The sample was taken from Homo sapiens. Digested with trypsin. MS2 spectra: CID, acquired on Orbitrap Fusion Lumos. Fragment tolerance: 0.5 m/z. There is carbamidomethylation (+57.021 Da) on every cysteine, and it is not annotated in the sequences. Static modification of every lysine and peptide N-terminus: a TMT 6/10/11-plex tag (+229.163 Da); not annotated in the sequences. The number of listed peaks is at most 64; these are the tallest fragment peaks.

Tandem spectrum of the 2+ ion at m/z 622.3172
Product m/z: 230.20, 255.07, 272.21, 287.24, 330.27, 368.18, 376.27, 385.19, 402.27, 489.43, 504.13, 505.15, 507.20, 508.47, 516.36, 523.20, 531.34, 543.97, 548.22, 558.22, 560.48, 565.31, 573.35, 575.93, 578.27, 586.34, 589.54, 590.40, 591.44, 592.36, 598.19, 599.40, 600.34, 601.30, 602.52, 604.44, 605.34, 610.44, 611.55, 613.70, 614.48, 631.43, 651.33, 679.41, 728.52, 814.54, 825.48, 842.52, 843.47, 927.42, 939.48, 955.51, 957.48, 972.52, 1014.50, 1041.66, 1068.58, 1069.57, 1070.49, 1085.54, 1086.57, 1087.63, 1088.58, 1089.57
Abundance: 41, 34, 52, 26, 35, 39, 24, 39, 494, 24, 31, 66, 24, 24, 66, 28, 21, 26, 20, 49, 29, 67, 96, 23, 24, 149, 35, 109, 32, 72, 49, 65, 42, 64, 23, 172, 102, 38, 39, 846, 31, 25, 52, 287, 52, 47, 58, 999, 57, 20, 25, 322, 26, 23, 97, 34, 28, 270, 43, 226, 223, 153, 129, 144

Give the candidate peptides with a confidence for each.
GDNYYLNR, 0.99

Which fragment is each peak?
842.52 -> y(6); 613.70 -> precursor-H2O++; 402.27 -> y(3) or b(2); 955.51 -> b(6); 679.41 -> b(4); 1069.57 -> b(7); 565.31 -> y(4); 516.36 -> b(3); 843.47 -> y(6) 13C; 272.21 -> y(2)-NH3; 728.52 -> y(5); 1070.49 -> b(7) 13C; 957.48 -> y(7); 287.24 -> b(1); 939.48 -> y(7)-H2O; 548.22 -> y(4)-NH3

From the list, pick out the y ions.
y4, y5, y6 and y7.

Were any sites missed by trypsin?
The peptide contains none.

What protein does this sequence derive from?
Phenylalanine--tRNA ligase, mitochondrial (FARS2, O95363), residues 141 to 148.

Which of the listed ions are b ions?
b1, b3, b4, b6 and b7.